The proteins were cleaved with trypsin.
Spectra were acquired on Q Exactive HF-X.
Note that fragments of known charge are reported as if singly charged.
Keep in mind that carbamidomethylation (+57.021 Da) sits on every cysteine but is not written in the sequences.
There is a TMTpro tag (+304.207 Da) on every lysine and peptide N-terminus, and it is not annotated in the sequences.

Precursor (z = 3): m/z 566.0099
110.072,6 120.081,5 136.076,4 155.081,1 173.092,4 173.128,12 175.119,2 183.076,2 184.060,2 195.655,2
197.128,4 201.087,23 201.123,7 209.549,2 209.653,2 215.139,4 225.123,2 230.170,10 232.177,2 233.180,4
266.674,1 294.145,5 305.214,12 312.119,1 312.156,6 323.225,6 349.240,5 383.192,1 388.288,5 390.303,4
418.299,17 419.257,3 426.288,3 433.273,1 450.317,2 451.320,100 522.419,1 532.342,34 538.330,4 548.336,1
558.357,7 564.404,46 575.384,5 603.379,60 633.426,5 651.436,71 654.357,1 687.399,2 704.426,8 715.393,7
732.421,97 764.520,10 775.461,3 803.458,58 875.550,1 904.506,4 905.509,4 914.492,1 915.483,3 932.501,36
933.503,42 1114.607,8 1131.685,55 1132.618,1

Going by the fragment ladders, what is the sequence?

With m/z 566.0099 and charge 3+, the precursor has a neutral mass of 1695.008 Da.

y series, reading in from the C-terminus, initial value water plus a proton (19.018):
y1 451.320: +432.302 = K(+304.21)
y2 564.404: +113.084 = L/I
y3 651.436: +87.032 = S
y4 764.520: +113.084 = L/I
Remainder from the last y ion to MH+: 931.50 = a gap (residues unknown)

b series, reading in from the N-terminus, initial value a proton (1.007):
b1 418.299: +417.292 = L/I with the terminal +304.21
b2 532.342: +114.043 = N
b3 603.379: +71.037 = A
b4 732.421: +129.042 = E
b5 803.458: +71.037 = A
b6 932.501: +129.043 = E
b8 1132.618: +200.117 = tentatively L/I + S, or T + V, order unknown
What remains between the final b ion and the whole peptide (MH+, less water)? 545.39 = tentatively K(+304.21) + L/I, order unknown

We match the spectrum to LNAEAEISLK, calculated mass 1695.006 Da. The ladders do not distinguish L from I.

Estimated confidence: 99%
Matched peaks: 451.320 (y1) | 564.404 (y2) | 651.436 (y3) | 764.520 (y4) | 418.299 (b1) | 532.342 (b2) | 603.379 (b3) | 732.421 (b4) | 803.458 (b5) | 932.501 (b6) | 1132.618 (b8) | 633.426 (y3-H2O) | 875.550 (y5-H2O) | 715.393 (b4-NH3) | 914.492 (b6-H2O) | 915.483 (b6-NH3) | 1114.607 (b8-H2O) | 390.303 (a1) | 575.384 (a3) | 704.426 (a4) | 775.461 (a5) | 904.506 (a6) | 173.092 (AE-CO internal) | 173.128 (IS-CO internal) | 183.076 (AE-H2O internal) | 201.087 (AE internal) | 201.123 (IS internal) | 305.214 (cleaved tag)